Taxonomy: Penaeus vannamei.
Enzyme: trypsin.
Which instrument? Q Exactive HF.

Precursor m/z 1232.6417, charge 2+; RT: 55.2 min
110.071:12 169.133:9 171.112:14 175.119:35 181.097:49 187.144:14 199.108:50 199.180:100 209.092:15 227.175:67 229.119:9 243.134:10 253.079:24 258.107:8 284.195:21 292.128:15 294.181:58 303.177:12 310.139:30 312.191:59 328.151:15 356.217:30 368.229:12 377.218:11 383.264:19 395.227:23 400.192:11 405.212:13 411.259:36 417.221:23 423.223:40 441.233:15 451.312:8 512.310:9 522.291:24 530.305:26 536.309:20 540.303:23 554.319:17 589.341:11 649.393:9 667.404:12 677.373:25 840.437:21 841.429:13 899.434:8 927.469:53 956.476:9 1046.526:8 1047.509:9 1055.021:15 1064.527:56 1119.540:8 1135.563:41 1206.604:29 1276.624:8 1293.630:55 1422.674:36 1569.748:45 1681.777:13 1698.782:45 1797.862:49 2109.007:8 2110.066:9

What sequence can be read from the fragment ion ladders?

The 2+ precursor ion, m/z 1232.6417, has neutral mass 2463.269 Da.

y series, C-terminal end first, starting from the mass of water plus a proton (19.018):
y1 175.119: +156.101 = R
y2 303.177: +128.058 = Q
y3 417.221: +114.044 = N
y4 530.305: +113.084 = L/I
y5 677.373: +147.068 = F
y6 840.437: +163.064 = Y
y7 927.469: +87.032 = S
y8 1064.527: +137.058 = H
y9 1135.563: +71.036 = A
y10 1206.604: +71.041 = A
y11 1293.630: +87.026 = S
y12 1422.674: +129.044 = E
y13 1569.748: +147.074 = F
y14 1698.782: +129.034 = E
y15 1797.862: +99.080 = V
Last y -> MH+ (whole peptide): 666.41 = a gap, left open

Series: b; read from: N-terminus; start: a proton (1.007):
b2 227.175: +226.168 = tentatively L/I + L/I
b3 356.217: +129.042 = E
b5 554.319: +198.102 = a gap (could be P + T, in either order)
b6 667.404: +113.085 = L/I

Putting the steps together: {226.168}E{198.102}LVEFESAAHSYFLNQR. This is not a full sequence. L is written for L/I.

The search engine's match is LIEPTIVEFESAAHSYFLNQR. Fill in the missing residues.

226.168: LI, 226.168 by calculation
198.102: PT, 198.100 by calculation
The whole peptide comes to 2463.243 Da, against 2463.269 measured.

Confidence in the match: fairly high
What each peak is:
* 175.119 = y1+
* 303.177 = y2+
* 417.221 = y3+
* 530.305 = y4+
* 677.373 = y5+
* 840.437 = y6+
* 927.469 = y7+
* 1064.527 = y8+
* 1135.563 = y9+
* 1206.604 = y10+
* 1293.630 = y11+
* 1422.674 = y12+
* 1569.748 = y13+
* 1698.782 = y14+
* 1797.862 = y15+
* 899.434 = y15++
* 1055.021 = y18++
* 1119.540 = y19++
* 227.175 = b2+
* 356.217 = b3+
* 554.319 = b5+
* 667.404 = b6+
* 400.192 = y3-NH3+
* 1046.526 = y8-H2O+
* 1047.509 = y8-NH3+
* 1681.777 = y14-NH3+
* 536.309 = b5-H2O+
* 649.393 = b6-H2O+
* 199.180 = a2+
* 171.112 = PT-CO internal
* 181.097 = PT-H2O internal
* 199.108 = PT internal
* 229.119 = VE internal
* 243.134 = IE internal
* 294.181 = PTI-H2O internal
* 310.139 = EPT-H2O internal
* 312.191 = PTI internal
* 328.151 = EPT internal
* 411.259 = PTIV internal
* 441.233 = IEPT internal
* 540.303 = PTIVE internal
* 110.071 = Imm-H